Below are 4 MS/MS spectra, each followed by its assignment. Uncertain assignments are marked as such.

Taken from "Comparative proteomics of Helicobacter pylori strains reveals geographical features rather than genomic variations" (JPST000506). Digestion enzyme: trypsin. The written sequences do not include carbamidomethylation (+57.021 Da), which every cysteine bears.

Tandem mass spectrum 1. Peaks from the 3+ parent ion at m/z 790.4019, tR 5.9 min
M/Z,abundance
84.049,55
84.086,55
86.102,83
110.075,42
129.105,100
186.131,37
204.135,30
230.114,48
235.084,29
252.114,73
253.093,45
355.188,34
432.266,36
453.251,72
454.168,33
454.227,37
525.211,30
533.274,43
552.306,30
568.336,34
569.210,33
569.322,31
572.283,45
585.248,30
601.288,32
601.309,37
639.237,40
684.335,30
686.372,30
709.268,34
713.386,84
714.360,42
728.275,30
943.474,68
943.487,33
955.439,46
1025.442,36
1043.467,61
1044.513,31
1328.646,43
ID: VGGKEEITQVATISANSDHN(+0.98)IGK (prob. 80%)
Fragment matches: {"a_2": 129.105, "y_2": 204.135, "b_5-H2O": 453.251, "NSDH internal": 454.168, "b_5-NH3": 454.227, "y_6": 684.335, "b_7": 713.386, "y_14^2": 714.360, "y_10": 1043.467, "y_13": 1328.646}

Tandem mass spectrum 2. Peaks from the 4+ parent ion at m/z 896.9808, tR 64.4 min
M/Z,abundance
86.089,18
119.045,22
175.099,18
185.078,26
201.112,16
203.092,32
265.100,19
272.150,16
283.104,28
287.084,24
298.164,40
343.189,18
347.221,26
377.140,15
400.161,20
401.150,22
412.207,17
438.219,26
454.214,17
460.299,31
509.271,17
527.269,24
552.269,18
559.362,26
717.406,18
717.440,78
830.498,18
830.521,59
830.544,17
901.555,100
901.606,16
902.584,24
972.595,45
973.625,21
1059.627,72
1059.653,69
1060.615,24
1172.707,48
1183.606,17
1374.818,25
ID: FNRTKPHVN(+0.98)IGTIGHVDHGKTTLSAAISAVLSLK selected as M+1 (prob. 40%); else FN(+0.98)RTKPHVNIGTIGHVDHGKTTLSAAISAVLSLK selected as M+1 (prob. 30%); else FNRTKPHVNIGTIGHVDHGKTTLSAAISAVLSLK selected as M+2 (prob. 20%)
Either deamidation, or the instrument picked a heavier isotope.
Fragment matches for the first candidate: {"LSAA internal": 343.189, "y_3": 347.221, "y_4": 460.299, "y_5": 559.362, "y_7": 717.440, "y_25^3": 830.498, "y_8": 830.544, "y_9": 901.555, "y_10": 972.595, "y_11": 1059.653, "y_12": 1172.707, "y_14": 1374.818}

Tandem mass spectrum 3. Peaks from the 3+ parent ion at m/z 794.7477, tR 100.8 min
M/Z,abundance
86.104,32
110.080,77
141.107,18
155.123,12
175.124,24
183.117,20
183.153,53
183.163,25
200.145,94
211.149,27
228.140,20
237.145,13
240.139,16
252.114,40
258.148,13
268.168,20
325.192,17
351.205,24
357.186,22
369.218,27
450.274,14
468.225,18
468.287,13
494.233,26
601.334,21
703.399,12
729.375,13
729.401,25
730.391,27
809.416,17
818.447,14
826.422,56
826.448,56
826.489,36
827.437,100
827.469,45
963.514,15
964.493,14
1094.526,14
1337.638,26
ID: NIPIGTVVHNIEMHPGAGGQLAR selected as M+1 (prob. 40%); else NIPIGTVVHN(+0.98)IEMHPGAGGQLAR (prob. 35%)
Either deamidation, or the instrument picked a heavier isotope.
Fragment matches for the first candidate: {"y_1": 175.124, "a_2": 200.145, "b_2": 228.140, "GTV-H2O internal": 240.139, "GTV internal": 258.148, "PIG internal": 268.168, "b_3": 325.192, "PIGT internal": 369.218, "PGAGGQ internal": 468.225, "PIGTV internal": 468.287, "HNIE internal": 494.233, "y_6": 601.334, "y_8": 729.401, "y_9-NH3": 809.416, "b_15-NH3^2": 818.447, "y_9": 826.448, "y_10": 963.514, "y_11": 1094.526}

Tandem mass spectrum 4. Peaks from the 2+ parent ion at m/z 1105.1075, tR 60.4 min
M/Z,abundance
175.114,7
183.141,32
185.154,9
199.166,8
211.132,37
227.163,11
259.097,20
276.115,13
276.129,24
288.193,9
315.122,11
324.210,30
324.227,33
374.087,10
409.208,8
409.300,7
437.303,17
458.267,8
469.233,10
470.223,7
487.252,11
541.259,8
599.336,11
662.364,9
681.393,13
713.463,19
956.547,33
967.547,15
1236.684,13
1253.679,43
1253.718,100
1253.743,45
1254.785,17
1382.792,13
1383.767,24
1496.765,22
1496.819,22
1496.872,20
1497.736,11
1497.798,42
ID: FQPILLNEPSINEALQILR selected as M+1 (prob. 40%); else FQPILLN(+0.98)EPSINEALQILR (prob. 40%)
Fragment matches for the first candidate: {"y_1": 175.114, "b_2-NH3": 259.097, "b_2": 276.129, "y_2": 288.193, "NEA internal": 315.122, "PIL internal": 324.227, "PILL internal": 437.303, "b_4-NH3": 469.233, "PSINE internal": 541.259, "b_5": 599.336, "y_6": 713.463, "y_8": 956.547, "y_11-NH3": 1236.684, "y_11": 1253.718, "y_12": 1382.792, "y_13": 1496.819, "y_13 iso1": 1497.798}